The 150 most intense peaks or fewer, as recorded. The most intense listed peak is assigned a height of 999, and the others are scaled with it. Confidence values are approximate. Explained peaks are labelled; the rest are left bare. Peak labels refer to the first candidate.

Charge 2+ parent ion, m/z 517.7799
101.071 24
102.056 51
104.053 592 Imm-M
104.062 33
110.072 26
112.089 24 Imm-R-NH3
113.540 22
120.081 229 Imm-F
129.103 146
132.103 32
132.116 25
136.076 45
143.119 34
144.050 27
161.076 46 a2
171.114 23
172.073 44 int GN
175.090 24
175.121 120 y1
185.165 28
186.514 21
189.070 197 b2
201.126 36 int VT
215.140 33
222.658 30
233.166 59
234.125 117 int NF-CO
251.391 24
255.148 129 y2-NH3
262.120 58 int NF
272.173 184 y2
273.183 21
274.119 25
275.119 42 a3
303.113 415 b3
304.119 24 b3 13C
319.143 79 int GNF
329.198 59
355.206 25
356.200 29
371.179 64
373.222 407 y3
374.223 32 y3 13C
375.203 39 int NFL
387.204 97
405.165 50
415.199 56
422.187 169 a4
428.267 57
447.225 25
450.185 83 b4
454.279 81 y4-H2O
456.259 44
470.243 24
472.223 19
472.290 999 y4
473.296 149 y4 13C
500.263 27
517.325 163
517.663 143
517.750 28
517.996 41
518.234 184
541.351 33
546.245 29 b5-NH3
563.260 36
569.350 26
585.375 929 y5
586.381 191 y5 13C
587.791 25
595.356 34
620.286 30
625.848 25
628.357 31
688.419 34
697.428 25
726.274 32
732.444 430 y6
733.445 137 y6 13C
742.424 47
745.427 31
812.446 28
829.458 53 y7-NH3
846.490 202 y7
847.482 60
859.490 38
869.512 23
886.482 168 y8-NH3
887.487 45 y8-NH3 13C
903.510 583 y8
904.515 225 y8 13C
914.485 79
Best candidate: MGNFLVTPR
Confidence: secure
Mods: none | Formula: C46H75N13O12S | Monoisotopic mass: 1033.5379 Da | Backbone bonds with an ion: 8 of 8 | Protein: Cobalt-precorrin 3 C17-methyltransferase (SAMN02745219_00950, A0A1M6DKQ3) | Protein positions: 228-236 | Stretches of unproven order: none

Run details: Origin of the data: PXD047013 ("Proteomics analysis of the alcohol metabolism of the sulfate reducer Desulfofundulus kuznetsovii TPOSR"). Species sampled: Desulfofundulus sp. TPOSR. Sample details: strain: TPOSR (DSM 110707); genome: GCF_011393055.1; material: cells; treatment: methanol (20 mM) as electron donor; time: mid-exponential phase. The digesting enzyme was trypsin. The instrument in this experiment was Orbitrap Exploris 480; ions were fragmented by HCD.